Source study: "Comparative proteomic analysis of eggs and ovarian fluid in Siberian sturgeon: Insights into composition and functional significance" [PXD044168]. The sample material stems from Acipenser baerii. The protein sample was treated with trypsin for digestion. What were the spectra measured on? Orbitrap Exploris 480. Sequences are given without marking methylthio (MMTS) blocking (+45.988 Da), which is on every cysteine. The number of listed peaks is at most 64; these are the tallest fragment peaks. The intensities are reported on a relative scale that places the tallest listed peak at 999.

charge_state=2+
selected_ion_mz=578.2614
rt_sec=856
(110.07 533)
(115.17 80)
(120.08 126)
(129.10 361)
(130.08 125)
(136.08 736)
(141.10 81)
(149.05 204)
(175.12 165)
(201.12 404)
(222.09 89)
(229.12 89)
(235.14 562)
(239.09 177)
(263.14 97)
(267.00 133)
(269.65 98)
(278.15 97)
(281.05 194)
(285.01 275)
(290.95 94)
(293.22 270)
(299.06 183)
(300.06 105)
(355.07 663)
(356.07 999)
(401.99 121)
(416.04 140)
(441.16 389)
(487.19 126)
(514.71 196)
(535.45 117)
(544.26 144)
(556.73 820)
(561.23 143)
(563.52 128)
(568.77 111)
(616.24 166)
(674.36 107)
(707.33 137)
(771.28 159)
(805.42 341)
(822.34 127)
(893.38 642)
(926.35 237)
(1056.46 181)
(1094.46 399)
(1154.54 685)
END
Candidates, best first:
* VYADYHEMK | 99%
Elemental formula: C52H74N12O16S
Precursor mass error: +1.4 ppm
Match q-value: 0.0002
Source protein: TRPM8 channel-associated factor-like (EOD39_18407, A0A444V0V0)
Observed mass: 1154.508 Da
What each peak is:
y2	278.15
y4	544.26
y5	707.33
y6	822.34
y7	893.38
y8	1056.46
b2	263.14
y1-H2O	129.10
a2	235.14
int. ADYH	487.19
imm. H	110.07
imm. Y	136.08